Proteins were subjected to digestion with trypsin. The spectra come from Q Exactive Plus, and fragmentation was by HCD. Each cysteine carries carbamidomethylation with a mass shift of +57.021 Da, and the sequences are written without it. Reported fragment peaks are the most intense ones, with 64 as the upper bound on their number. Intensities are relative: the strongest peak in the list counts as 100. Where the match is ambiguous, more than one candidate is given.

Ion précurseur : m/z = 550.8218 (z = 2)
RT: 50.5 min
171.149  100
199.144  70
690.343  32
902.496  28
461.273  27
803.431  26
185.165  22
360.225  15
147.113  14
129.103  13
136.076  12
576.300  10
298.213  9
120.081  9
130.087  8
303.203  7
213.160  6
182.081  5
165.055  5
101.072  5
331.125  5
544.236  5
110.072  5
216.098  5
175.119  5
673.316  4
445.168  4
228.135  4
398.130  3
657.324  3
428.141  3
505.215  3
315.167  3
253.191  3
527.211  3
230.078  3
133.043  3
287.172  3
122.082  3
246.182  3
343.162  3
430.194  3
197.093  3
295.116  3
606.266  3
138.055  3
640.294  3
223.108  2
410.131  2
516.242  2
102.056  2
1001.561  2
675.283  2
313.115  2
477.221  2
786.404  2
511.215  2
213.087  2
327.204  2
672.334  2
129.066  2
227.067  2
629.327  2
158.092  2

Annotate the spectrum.
y1-H2O+ (129.10), y1-NH3+ (130.09), y1+ (147.11), a2+ (171.15), int. VI-CO (185.17), b2+ (199.14), int. VI (213.16), int. TGG (216.10), int. IN (228.14), int. ND (230.08), y2+ (246.18), b3+ (298.21), y3+ (303.20), int. NDT-H2O (313.12), int. TGGV (315.17), int. VIN (327.20), int. NDT (331.13), int. IND (343.16), y4+ (360.23), y5+ (461.27), y6+ (576.30), y7-H2O+ (672.33), y7-NH3+ (673.32), y7+ (690.34), y8-NH3+ (786.40), y8+ (803.43), y9+ (902.50), y10+ (1001.56)

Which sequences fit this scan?
VVVINDTGGVK, almost certain

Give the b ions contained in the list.
b2 and b3.

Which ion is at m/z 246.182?
The annotation at m/z 246.182 is y2+, which stands for the last 2 residues (VK), charge 1+.

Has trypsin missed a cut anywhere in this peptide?
Missed sites: 0.

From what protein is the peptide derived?
Glyceraldehyde-3-phosphate dehydrogenase GAPA2, chloroplastic (GAPA2, Q9LPW0), residues 93 to 103; it is shared, with other genes numbering 1.